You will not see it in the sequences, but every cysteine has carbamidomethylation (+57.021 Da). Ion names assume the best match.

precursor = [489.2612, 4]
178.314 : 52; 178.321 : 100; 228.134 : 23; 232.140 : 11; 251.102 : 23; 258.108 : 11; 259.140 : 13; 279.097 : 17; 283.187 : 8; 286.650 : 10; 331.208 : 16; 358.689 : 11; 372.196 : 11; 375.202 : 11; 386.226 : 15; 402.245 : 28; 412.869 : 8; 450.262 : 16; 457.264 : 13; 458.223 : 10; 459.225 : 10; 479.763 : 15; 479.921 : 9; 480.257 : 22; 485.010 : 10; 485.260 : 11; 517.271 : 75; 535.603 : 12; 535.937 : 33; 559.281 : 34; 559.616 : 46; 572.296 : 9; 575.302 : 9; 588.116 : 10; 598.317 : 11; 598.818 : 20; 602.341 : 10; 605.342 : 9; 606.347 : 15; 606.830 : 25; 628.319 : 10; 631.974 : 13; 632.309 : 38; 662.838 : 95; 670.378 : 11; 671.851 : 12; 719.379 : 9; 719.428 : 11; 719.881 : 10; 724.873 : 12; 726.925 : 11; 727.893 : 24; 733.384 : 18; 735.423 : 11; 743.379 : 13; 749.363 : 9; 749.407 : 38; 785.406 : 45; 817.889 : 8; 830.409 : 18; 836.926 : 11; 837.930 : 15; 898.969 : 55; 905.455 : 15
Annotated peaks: 232.140 y2 +GR, 331.208 y3 +V, 402.245 y4 +A, 517.271 y5 +D, 259.140 y5++, 386.226 z4, 743.379 z7 +EID, 372.196 z7++, 836.926 z15++, 905.455 z16++ +H, 598.317 b10++, 662.838 b11++ +E, 719.379 b12++ +I, 479.921 b12+++, 283.187 c2 +KH, 606.830 c10++, 727.893 c12++ +EI, 785.406 c13++ +D, 898.969 c16++ +AVG, 559.281 y10-NH3++, 228.134 int. AVG, 719.881 b12++ isotope
Likeliest peptide: KHAPCIIFIDEIDAVGR [0.99]
PTMs: only the fixed ones
Monoisotopic mass: 1953.0142 Da
Cleavages seen: 9 of 16
Measured neutral mass: 1953.016 Da

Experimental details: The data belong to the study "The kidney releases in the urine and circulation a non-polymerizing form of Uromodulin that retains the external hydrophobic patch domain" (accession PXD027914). Sample details: organism: Homo sapiens; method: Orbitrap Fusion Lumos, trypsin digest, EThcD. Proteins were digested with trypsin. The peptide ions were fragmented by EThcD.